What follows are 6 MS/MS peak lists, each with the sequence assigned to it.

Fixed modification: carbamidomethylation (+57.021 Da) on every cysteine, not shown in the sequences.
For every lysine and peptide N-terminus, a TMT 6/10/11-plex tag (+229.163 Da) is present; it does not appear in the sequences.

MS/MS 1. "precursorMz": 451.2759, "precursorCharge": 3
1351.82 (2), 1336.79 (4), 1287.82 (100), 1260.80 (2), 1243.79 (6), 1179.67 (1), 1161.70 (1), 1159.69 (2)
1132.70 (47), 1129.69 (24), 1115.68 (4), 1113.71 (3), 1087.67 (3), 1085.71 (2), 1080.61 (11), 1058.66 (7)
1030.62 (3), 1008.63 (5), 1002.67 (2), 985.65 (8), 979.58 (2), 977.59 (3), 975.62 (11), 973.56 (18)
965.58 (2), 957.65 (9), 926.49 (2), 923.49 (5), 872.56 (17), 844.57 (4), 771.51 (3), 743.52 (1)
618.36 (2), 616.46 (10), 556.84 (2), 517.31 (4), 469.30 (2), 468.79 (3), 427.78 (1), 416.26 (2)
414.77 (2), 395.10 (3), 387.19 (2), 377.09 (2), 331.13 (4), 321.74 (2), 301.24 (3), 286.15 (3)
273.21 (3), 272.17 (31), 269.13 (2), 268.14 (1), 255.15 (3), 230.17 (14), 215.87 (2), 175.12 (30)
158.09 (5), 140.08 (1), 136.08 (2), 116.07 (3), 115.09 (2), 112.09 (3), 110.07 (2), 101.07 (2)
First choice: M[+15.9949]KTTIQR
Estimated probability: 90%
Modifications: oxidation on M1; Share of listed intensity explained: 24%; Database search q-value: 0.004
Peak identities:
1351.82 (2) parent, 1336.79 (4) none, 1287.82 (100) none, 1260.80 (2) none, 1243.79 (6) none, 1179.67 (1) none, 1161.70 (1) none, 1159.69 (2) b6-H2O
1132.70 (47) none, 1129.69 (24) none, 1115.68 (4) none, 1113.71 (3) b6-CH4SO, 1087.67 (3) none, 1085.71 (2) none, 1080.61 (11) none, 1058.66 (7) none
1030.62 (3) none, 1008.63 (5) none, 1002.67 (2) none, 985.65 (8) b5-CH4SO, 979.58 (2) none, 977.59 (3) none, 975.62 (11) y6, 973.56 (18) none
965.58 (2) none, 957.65 (9) none, 926.49 (2) none, 923.49 (5) none, 872.56 (17) b4-CH4SO, 844.57 (4) none, 771.51 (3) b3-CH4SO, 743.52 (1) none
618.36 (2) y5, 616.46 (10) none, 556.84 (2) none, 517.31 (4) y4, 469.30 (2) none, 468.79 (3) b4^2+, 427.78 (1) none, 416.26 (2) y3
414.77 (2) none, 395.10 (3) none, 387.19 (2) none, 377.09 (2) none, 331.13 (4) none, 321.74 (2) none, 301.24 (3) none, 286.15 (3) y2-NH3
273.21 (3) none, 272.17 (31) none, 269.13 (2) none, 268.14 (1) none, 255.15 (3) none, 230.17 (14) intact tag, 215.87 (2) none, 175.12 (30) y1
158.09 (5) y1-NH3, 140.08 (1) none, 136.08 (2) none, 116.07 (3) none, 115.09 (2) none, 112.09 (3) immonium R-NH3, 110.07 (2) none, 101.07 (2) immonium Q

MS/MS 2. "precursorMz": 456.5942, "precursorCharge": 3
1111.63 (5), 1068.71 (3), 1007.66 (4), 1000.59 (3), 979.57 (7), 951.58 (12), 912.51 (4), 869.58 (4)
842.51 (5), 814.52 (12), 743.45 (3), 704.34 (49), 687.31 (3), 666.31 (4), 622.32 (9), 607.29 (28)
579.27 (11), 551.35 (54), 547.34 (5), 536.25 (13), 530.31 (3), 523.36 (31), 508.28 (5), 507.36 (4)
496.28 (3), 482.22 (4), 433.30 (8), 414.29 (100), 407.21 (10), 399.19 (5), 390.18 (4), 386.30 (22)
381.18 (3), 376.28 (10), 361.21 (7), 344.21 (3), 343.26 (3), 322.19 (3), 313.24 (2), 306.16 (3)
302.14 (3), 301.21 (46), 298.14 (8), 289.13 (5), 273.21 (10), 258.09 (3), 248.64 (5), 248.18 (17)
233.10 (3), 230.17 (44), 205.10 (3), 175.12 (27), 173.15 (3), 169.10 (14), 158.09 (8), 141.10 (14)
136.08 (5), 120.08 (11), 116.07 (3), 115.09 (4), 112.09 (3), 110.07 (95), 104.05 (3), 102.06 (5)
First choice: AIHLPAETMR
Estimated probability: 99%
Modifications: only the fixed ones; Share of listed intensity explained: 77%; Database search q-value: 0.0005
Peak identities:
1111.63 (5) none, 1068.71 (3) none, 1007.66 (4) none, 1000.59 (3) none, 979.57 (7) none, 951.58 (12) none, 912.51 (4) none, 869.58 (4) none
842.51 (5) none, 814.52 (12) b6-H2O, 743.45 (3) none, 704.34 (49) y6, 687.31 (3) y6-NH3, 666.31 (4) none, 622.32 (9) none, 607.29 (28) y5
579.27 (11) none, 551.35 (54) b3, 547.34 (5) none, 536.25 (13) y4, 530.31 (3) none, 523.36 (31) a3, 508.28 (5) none, 507.36 (4) none
496.28 (3) none, 482.22 (4) none, 433.30 (8) none, 414.29 (100) b2, 407.21 (10) y3, 399.19 (5) PAET internal, 390.18 (4) y3-NH3, 386.30 (22) a2
381.18 (3) none, 376.28 (10) none, 361.21 (7) none, 344.21 (3) none, 343.26 (3) none, 322.19 (3) none, 313.24 (2) none, 306.16 (3) y2
302.14 (3) AET internal, 301.21 (46) b1, 298.14 (8) PAE internal, 289.13 (5) y2-NH3, 273.21 (10) a1, 258.09 (3) none, 248.64 (5) none, 248.18 (17) none
233.10 (3) TM internal, 230.17 (44) intact tag, 205.10 (3) TM-CO internal, 175.12 (27) y1, 173.15 (3) none, 169.10 (14) PA internal, 158.09 (8) y1-NH3, 141.10 (14) PA-CO internal
136.08 (5) none, 120.08 (11) none, 116.07 (3) none, 115.09 (4) none, 112.09 (3) immonium R-NH3, 110.07 (95) immonium H, 104.05 (3) immonium M, 102.06 (5) immonium E

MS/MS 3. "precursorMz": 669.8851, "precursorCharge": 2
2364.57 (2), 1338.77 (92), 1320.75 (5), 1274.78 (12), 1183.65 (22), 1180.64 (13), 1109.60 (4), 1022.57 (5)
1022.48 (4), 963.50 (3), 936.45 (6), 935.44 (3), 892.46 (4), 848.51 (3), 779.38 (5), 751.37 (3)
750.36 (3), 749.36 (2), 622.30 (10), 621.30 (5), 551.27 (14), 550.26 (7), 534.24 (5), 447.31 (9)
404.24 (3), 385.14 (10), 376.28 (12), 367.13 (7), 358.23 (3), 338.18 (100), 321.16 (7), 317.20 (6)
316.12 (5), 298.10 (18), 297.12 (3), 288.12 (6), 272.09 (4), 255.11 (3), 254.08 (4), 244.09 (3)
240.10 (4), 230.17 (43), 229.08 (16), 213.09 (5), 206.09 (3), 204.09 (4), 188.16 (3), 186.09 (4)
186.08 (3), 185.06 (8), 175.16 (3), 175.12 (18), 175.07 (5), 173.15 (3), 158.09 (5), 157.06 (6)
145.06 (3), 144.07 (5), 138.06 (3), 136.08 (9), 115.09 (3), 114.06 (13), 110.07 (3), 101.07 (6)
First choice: SSSGGSSLAK
Estimated probability: 90%
Modifications: only the fixed ones; Share of listed intensity explained: 30%; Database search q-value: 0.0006
Peak identities:
2364.57 (2) none, 1338.77 (92) parent, 1320.75 (5) none, 1274.78 (12) none, 1183.65 (22) none, 1180.64 (13) none, 1109.60 (4) none, 1022.57 (5) y9
1022.48 (4) none, 963.50 (3) b9, 936.45 (6) none, 935.44 (3) none, 892.46 (4) b8, 848.51 (3) y7, 779.38 (5) b7, 751.37 (3) none
750.36 (3) none, 749.36 (2) none, 622.30 (10) none, 621.30 (5) none, 551.27 (14) none, 550.26 (7) none, 534.24 (5) none, 447.31 (9) y2
404.24 (3) b2, 385.14 (10) none, 376.28 (12) y1, 367.13 (7) none, 358.23 (3) none, 338.18 (100) none, 321.16 (7) none, 317.20 (6) b1
316.12 (5) none, 298.10 (18) none, 297.12 (3) none, 288.12 (6) none, 272.09 (4) none, 255.11 (3) none, 254.08 (4) none, 244.09 (3) none
240.10 (4) none, 230.17 (43) intact tag, 229.08 (16) none, 213.09 (5) none, 206.09 (3) none, 204.09 (4) none, 188.16 (3) none, 186.09 (4) none
186.08 (3) none, 185.06 (8) none, 175.16 (3) none, 175.12 (18) none, 175.07 (5) none, 173.15 (3) none, 158.09 (5) none, 157.06 (6) none
145.06 (3) none, 144.07 (5) none, 138.06 (3) none, 136.08 (9) none, 115.09 (3) none, 114.06 (13) none, 110.07 (3) none, 101.07 (6) none

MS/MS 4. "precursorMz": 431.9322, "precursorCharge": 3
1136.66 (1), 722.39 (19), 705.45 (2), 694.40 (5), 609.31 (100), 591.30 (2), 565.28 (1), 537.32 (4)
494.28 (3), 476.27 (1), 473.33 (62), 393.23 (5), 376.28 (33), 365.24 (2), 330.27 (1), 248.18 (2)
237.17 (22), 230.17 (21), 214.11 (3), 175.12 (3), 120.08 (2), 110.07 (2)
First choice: YTDLVPK
Estimated probability: 99%
Modifications: only the fixed ones; Share of listed intensity explained: 93%; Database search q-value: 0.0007
Peak identities:
1136.66 (1) none, 722.39 (19) b4, 705.45 (2) none, 694.40 (5) a4, 609.31 (100) b3, 591.30 (2) b3-H2O, 565.28 (1) none, 537.32 (4) none
494.28 (3) b2, 476.27 (1) b2-H2O, 473.33 (62) y2, 393.23 (5) b1, 376.28 (33) y1, 365.24 (2) a1, 330.27 (1) none, 248.18 (2) none
237.17 (22) y2^2+, 230.17 (21) intact tag, 214.11 (3) none, 175.12 (3) none, 120.08 (2) none, 110.07 (2) none

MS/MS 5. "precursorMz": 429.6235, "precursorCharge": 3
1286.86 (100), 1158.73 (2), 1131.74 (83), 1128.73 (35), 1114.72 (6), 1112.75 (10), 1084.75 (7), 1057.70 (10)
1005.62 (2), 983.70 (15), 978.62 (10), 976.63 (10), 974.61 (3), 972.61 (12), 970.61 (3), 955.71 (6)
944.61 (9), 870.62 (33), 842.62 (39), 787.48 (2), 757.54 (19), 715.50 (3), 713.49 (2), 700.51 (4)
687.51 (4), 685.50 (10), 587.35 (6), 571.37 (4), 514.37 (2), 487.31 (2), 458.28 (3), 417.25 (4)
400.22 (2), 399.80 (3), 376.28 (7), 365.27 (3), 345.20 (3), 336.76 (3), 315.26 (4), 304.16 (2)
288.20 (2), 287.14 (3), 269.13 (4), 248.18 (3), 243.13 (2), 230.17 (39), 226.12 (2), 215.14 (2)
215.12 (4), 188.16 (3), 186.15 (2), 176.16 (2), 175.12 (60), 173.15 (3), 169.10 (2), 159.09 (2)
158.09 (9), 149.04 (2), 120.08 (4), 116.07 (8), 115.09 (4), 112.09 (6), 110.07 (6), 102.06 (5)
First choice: LKGILER
Estimated probability: 99%
Modifications: only the fixed ones; Share of listed intensity explained: 57%; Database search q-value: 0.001
Peak identities:
1286.86 (100) parent, 1158.73 (2) none, 1131.74 (83) none, 1128.73 (35) none, 1114.72 (6) none, 1112.75 (10) b6, 1084.75 (7) a6, 1057.70 (10) none
1005.62 (2) none, 983.70 (15) b5, 978.62 (10) none, 976.63 (10) none, 974.61 (3) none, 972.61 (12) none, 970.61 (3) none, 955.71 (6) a5
944.61 (9) y6, 870.62 (33) b4, 842.62 (39) a4, 787.48 (2) none, 757.54 (19) b3, 715.50 (3) none, 713.49 (2) none, 700.51 (4) b2
687.51 (4) none, 685.50 (10) none, 587.35 (6) y5, 571.37 (4) none, 514.37 (2) none, 487.31 (2) none, 458.28 (3) none, 417.25 (4) y3
400.22 (2) y3-NH3, 399.80 (3) none, 376.28 (7) none, 365.27 (3) none, 345.20 (3) none, 336.76 (3) none, 315.26 (4) a1, 304.16 (2) y2
288.20 (2) none, 287.14 (3) y2-NH3, 269.13 (4) none, 248.18 (3) none, 243.13 (2) none, 230.17 (39) intact tag, 226.12 (2) none, 215.14 (2) none
215.12 (4) none, 188.16 (3) none, 186.15 (2) none, 176.16 (2) none, 175.12 (60) y1, 173.15 (3) none, 169.10 (2) none, 159.09 (2) none
158.09 (9) y1-NH3, 149.04 (2) none, 120.08 (4) none, 116.07 (8) none, 115.09 (4) none, 112.09 (6) immonium R-NH3, 110.07 (6) none, 102.06 (5) immonium E

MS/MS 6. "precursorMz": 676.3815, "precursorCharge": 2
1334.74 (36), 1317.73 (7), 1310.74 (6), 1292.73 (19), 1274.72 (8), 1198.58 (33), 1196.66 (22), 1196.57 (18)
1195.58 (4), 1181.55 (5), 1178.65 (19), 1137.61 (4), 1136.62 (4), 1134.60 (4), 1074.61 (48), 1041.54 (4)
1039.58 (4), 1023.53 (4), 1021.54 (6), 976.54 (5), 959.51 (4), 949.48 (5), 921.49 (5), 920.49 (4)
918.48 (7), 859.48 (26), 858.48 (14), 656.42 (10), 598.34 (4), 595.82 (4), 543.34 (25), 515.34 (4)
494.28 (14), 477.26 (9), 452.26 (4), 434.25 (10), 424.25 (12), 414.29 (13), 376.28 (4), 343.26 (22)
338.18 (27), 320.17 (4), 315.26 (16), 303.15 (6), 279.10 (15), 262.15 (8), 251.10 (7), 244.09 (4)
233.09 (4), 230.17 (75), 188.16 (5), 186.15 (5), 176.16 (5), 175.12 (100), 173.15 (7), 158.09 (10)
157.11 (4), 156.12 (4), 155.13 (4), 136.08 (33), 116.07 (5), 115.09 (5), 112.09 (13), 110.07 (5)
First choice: LAELSDYRR
Estimated probability: 99%
Modifications: only the fixed ones; Share of listed intensity explained: 44%; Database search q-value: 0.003
Peak identities:
1334.74 (36) none, 1317.73 (7) none, 1310.74 (6) none, 1292.73 (19) none, 1274.72 (8) none, 1198.58 (33) none, 1196.66 (22) none, 1196.57 (18) none
1195.58 (4) none, 1181.55 (5) none, 1178.65 (19) none, 1137.61 (4) none, 1136.62 (4) none, 1134.60 (4) none, 1074.61 (48) none, 1041.54 (4) none
1039.58 (4) none, 1023.53 (4) none, 1021.54 (6) b7, 976.54 (5) none, 959.51 (4) none, 949.48 (5) none, 921.49 (5) none, 920.49 (4) none
918.48 (7) none, 859.48 (26) none, 858.48 (14) b6, 656.42 (10) b4, 598.34 (4) none, 595.82 (4) none, 543.34 (25) b3, 515.34 (4) a3
494.28 (14) y3, 477.26 (9) y3-NH3, 452.26 (4) none, 434.25 (10) none, 424.25 (12) none, 414.29 (13) b2, 376.28 (4) none, 343.26 (22) b1
338.18 (27) none, 320.17 (4) none, 315.26 (16) a1, 303.15 (6) none, 279.10 (15) none, 262.15 (8) none, 251.10 (7) none, 244.09 (4) none
233.09 (4) none, 230.17 (75) intact tag, 188.16 (5) none, 186.15 (5) none, 176.16 (5) none, 175.12 (100) y1, 173.15 (7) none, 158.09 (10) y1-NH3
157.11 (4) y1-H2O, 156.12 (4) none, 155.13 (4) none, 136.08 (33) immonium Y, 116.07 (5) none, 115.09 (5) none, 112.09 (13) immonium R-NH3, 110.07 (5) none

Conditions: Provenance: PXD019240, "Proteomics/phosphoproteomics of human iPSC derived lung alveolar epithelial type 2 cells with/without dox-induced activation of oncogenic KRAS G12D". The biological source of the sample is Homo sapiens. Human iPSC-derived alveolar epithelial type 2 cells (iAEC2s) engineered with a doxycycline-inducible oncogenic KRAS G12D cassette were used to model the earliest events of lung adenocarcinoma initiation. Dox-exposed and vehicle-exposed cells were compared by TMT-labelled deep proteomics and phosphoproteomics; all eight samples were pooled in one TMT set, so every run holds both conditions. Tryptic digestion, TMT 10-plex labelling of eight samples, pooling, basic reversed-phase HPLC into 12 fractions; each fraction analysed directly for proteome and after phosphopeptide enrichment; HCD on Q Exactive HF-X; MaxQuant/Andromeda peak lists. Digest: trypsin. The instrument in this experiment was Q Exactive HF-X. These are deconvoluted peaks, so an ion of higher charge, the precursor included, can appear at its 1+ m/z.